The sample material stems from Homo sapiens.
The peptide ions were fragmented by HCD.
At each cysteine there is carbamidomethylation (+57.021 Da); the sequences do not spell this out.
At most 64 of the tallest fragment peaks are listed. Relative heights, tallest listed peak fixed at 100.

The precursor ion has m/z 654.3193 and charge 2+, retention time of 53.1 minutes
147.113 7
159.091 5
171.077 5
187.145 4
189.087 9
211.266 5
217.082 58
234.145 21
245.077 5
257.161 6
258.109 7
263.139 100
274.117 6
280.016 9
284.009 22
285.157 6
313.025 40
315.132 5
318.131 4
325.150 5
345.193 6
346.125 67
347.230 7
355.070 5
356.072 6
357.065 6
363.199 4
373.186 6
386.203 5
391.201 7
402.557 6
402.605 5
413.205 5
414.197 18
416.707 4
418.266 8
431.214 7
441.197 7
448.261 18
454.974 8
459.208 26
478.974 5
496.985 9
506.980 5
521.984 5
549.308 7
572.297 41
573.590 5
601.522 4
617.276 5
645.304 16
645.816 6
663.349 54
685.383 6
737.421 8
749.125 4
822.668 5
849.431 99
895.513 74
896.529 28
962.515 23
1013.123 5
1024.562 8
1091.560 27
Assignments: 147.113 [y1 +K], 234.145 [y2 +S], 347.230 [y3 +L], 418.266 [y4 +A], 549.308 [y5 +M], 663.349 [y6 +N], 849.431 [y7 +W], 962.515 [y8 +L], 1091.560 [y9 +E], 217.082 [b2 +TD], 346.125 [b3 +E], 459.208 [b4 +L], 416.707 [y7-NH3++], 441.197 [b4-H2O], 189.087 [a2], 318.131 [a3], 431.214 [a4], 245.077 [int DE], 159.091 [immonium W]
Candidate: TDELWNMALSK
Estimated confidence: 99%
Molecular formula: C57H90N14O19S
Share of listed intensity explained: 44%
Bond coverage: 9 of 10
Protein match: Exocyst complex component 6 (EXOC6, Q8TAG9)
Protein positions: 361-371
Precursor neutral mass: 1306.624 Da
Stretches of unproven order: T1-D2